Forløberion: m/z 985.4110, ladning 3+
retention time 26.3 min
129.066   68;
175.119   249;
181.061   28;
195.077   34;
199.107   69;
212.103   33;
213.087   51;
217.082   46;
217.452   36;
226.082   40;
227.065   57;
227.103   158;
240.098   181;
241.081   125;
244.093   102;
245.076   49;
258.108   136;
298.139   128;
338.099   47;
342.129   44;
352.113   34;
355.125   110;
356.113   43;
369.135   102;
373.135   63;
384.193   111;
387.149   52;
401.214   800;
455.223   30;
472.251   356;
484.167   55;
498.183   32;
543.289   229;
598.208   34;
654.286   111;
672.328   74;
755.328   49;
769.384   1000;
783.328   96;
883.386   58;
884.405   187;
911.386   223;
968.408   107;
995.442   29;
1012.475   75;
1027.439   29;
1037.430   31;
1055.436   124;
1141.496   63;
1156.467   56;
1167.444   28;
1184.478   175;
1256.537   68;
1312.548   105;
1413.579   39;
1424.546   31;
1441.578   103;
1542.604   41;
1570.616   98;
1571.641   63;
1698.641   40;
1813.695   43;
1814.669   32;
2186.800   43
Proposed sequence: (pyro)-QEQEREQGSEQEEQDEQDPEAAPER
Match confidence: 99%
Modified residues: cyclisation to pyroglutamate on the N-terminus | Monoisotopic mass: 2953.2082 Da | Intensity explained: 90% | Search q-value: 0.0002 | Order not fixed by the main ion series: Q1-E2, P23-E24
Fragment ions:
129.066   68 = none;
175.119   249 = y1+;
181.061   28 = none;
195.077   34 = none;
199.107   69 = int PE-CO;
212.103   33 = none;
213.087   51 = a2+;
217.082   46 = int SE;
217.452   36 = none;
226.082   40 = none;
227.065   57 = int DE-H2O;
227.103   158 = int PE;
240.098   181 = int EQ-H2O;
241.081   125 = b2+;
244.093   102 = int QD;
245.076   49 = int DE;
258.108   136 = int EQ;
298.139   128 = int PEA;
338.099   47 = none;
342.129   44 = int DPE;
352.113   34 = b3-NH3+;
355.125   110 = int EQD-H2O;
356.113   43 = none;
369.135   102 = b3+;
373.135   63 = int EQD;
384.193   111 = y3-NH3+;
387.149   52 = int EQE;
401.214   800 = y3+;
455.223   30 = y4-NH3+;
472.251   356 = y4+;
484.167   55 = none;
498.183   32 = b4+;
543.289   229 = y5+;
598.208   34 = none;
654.286   111 = b5+;
672.328   74 = y6+;
755.328   49 = a6+;
769.384   1000 = y7+;
783.328   96 = b6+;
883.386   58 = a7+;
884.405   187 = y8+;
911.386   223 = b7+;
968.408   107 = b8+;
995.442   29 = y9-NH3+;
1012.475   75 = y9+;
1027.439   29 = a9+;
1037.430   31 = b9-H2O+;
1055.436   124 = b9+;
1141.496   63 = y10+;
1156.467   56 = none;
1167.444   28 = b10-NH3+;
1184.478   175 = b10+;
1256.537   68 = y11+;
1312.548   105 = b11+;
1413.579   39 = y24-NH3++;
1424.546   31 = b12-NH3+;
1441.578   103 = b12+;
1542.604   41 = none;
1570.616   98 = b13+;
1571.641   63 = none;
1698.641   40 = none;
1813.695   43 = b15+;
1814.669   32 = none;
2186.800   43 = none

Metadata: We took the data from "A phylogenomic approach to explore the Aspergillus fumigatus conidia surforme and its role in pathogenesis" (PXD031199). Sample details: material: conidial surface peptides (trypsin shaving); medium: potato dextrose agar. The protease used was trypsin. Instrument: Q Exactive HF.